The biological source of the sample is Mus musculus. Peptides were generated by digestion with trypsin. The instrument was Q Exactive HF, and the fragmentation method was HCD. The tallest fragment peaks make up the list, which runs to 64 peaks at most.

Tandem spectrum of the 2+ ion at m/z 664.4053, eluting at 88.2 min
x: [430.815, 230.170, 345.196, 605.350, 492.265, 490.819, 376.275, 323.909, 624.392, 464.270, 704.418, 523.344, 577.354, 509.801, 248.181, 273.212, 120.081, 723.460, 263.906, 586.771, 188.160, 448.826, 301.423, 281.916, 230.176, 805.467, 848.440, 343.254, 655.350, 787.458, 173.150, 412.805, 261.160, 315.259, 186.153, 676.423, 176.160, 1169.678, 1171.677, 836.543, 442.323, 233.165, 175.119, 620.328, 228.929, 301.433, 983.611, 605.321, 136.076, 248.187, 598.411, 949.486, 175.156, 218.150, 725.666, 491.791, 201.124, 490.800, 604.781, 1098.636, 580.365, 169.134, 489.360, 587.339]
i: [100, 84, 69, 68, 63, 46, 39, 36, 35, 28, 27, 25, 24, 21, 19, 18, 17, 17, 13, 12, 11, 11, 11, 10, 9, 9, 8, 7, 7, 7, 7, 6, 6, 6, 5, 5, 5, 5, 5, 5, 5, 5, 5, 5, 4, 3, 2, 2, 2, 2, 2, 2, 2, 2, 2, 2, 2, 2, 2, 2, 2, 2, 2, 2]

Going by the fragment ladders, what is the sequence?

Neutral mass 1326.796 Da (precursor m/z 664.4053, 2+).

From the C-terminus, the y series, with water plus one proton (19.018) as its origin:
y1 376.275: +357.257 = K(+229.16)
y2 523.344: +147.069 = F
y3 624.392: +101.048 = T
y4 723.460: +99.068 = V
y5 836.543: +113.083 = L/I
y6 983.611: +147.068 = F
How far from the last y ion to MH+? 344.19 = D with the terminal +229.16

b series from the N-terminal end, starting value H+ (1.007):
b1 345.196: +344.189 = D with the terminal +229.16
b2 492.265: +147.069 = F
b3 605.350: +113.085 = L/I
b4 704.418: +99.068 = V
b5 805.467: +101.049 = T
Last b ion to whole peptide (MH+, less water): 504.33 = a mass that would fit F + K(+229.16)

[TMT6plex]-DFLVTFK[TMT6plex] is the matched peptide, and its calculated mass is 1326.795 Da. Telling L from I takes more than these masses.

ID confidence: firm, 99%
Peak assignments: tag ion 230.170 | b1 345.196 | b3 605.350 | b2 492.265 | y1 376.275 | y3 624.392 | a2 464.270 | b4 704.418 | y2 523.344 | a3 577.354 | Imm-F 120.081 | y4 723.460 | b5 805.467 | b5-H2O 787.458 | internal-FL 261.160 | a4 676.423 | y5 836.543 | internal-FL-CO 233.165 | y6 983.611 | internal-VT 201.124 | b3-H2O 587.339